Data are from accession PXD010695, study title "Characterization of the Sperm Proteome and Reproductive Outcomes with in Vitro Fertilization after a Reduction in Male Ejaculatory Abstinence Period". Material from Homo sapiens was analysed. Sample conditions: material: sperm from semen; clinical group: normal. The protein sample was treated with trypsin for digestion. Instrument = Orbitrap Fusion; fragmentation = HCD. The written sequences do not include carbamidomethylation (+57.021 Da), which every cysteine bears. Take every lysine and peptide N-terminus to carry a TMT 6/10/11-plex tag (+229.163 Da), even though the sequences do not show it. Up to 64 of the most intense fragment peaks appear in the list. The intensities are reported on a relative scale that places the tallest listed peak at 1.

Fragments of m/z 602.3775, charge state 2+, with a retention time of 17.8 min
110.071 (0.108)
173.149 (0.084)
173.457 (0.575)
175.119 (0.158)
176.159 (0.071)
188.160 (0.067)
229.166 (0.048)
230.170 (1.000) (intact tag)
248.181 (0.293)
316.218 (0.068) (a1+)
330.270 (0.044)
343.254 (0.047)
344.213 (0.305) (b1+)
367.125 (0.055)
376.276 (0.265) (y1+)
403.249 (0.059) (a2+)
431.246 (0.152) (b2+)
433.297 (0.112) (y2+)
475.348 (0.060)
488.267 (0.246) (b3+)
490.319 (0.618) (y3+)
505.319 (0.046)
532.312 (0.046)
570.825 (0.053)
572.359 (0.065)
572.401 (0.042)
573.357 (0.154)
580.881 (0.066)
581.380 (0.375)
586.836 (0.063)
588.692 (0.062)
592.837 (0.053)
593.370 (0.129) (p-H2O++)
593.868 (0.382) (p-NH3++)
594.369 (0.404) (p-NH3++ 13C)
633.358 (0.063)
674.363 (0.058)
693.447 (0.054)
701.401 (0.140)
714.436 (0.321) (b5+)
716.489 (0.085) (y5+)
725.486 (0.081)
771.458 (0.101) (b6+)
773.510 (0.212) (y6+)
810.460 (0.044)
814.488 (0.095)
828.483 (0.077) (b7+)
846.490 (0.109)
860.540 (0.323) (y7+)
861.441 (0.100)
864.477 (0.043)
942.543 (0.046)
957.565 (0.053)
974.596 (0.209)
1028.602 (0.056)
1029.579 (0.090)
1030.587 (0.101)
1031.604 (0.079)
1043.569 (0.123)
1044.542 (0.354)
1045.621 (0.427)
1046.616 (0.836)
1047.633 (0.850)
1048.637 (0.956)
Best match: NSGIIGGK
Match confidence: 99%
Modified residues: only the fixed ones; Molecular formula: C47[13C]8H96N12[15N]2O15; Error: +1.3 ppm; Taxon: Homo sapiens; Observed mass: 1202.740 Da; Residues the ladder does not order: none